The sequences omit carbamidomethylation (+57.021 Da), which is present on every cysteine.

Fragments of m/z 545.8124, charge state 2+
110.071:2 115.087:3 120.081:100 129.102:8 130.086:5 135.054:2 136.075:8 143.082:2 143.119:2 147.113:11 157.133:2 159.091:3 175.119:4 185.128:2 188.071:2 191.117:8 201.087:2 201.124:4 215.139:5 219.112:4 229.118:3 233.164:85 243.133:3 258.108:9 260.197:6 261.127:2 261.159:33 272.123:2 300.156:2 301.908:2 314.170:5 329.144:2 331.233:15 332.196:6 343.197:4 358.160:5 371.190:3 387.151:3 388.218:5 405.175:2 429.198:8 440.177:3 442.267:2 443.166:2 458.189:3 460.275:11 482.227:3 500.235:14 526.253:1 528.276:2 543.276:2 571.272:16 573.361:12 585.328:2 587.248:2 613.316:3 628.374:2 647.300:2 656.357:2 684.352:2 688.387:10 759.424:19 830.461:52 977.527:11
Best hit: LFAADIEALK
Probability: 0.99
Mods: none
Chemical formula: C51H83N11O15
Calculated monoisotopic mass: 1089.6070 Da
Explained intensity: 82%
Bonds covered: 9 of 9
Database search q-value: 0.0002
Measured neutral mass: 1089.610 Da
Residues the ladder does not order: none
Annotation:
147.113,y1
260.197,y2
331.233,y3
460.275,y4
573.361,y5
688.387,y6
759.424,y7
830.461,y8
977.527,y9
261.159,b2
332.196,b3
129.102,y1-H2O
130.086,y1-NH3
442.267,y4-H2O
233.164,a2
115.087,int. AA-CO
143.082,int. AA
157.133,int. AL-CO
185.128,int. AL
191.117,int. FA-CO
201.087,int. EA
201.124,int. DI-CO
215.139,int. IE-CO
219.112,int. FA
229.118,int. DI
243.133,int. IE
258.108,int. AAD
300.156,int. ADI
314.170,int. IEA
358.160,int. DIE
371.190,int. AADI
405.175,int. FAAD
429.198,int. ADIE
120.081,Imm-F

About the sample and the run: Protein digestion was performed with trypsin. Spectra were acquired by HCD fragmentation; the instrument was Q Exactive.